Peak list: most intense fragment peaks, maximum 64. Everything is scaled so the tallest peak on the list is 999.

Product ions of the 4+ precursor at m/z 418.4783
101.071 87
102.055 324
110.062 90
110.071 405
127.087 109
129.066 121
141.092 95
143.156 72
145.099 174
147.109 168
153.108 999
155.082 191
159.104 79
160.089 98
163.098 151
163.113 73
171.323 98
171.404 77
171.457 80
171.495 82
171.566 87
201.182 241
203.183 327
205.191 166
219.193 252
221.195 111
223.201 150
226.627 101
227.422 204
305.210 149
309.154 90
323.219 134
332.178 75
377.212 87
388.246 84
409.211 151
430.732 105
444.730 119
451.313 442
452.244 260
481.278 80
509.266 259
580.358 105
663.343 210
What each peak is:
102.06  E immonium
305.21  intact tag
451.31  y1
452.24  b1
481.28  a2
509.27  b2
580.36  y2
663.34  b4
Candidate sequences:
- [+304.2054]-M[+15.9949]GPGATAGGAEK[+304.2054]: 90%
PTMs: an iTRAQ 8-plex tag on the N-terminus, oxidation on M1 and an iTRAQ 8-plex tag on K12
Molecular formula: C56[13C]14H119N19[15N]2O23S
Calculated mass: 1669.8919 Da
Intensity explained: 24%
Backbone bonds with an ion: 5 of 11
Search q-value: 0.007
Source protein: small monomeric GTPase (RAB1A, A0A452EJN1)
Residues: 177-188
Measured neutral mass: 1669.884 Da
Order not fixed by the main ion series: P3-G4, A5-A10

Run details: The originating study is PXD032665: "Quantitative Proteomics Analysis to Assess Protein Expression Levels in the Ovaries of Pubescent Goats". In terms of species, the sample is from Capra hircus. Experimental condition: strain: Anhui white goat; material: ovary; itraq mix: prepubertal and pubertal ovaries. Proteins were cut into peptides with trypsin. Instrument used: Q Exactive HF.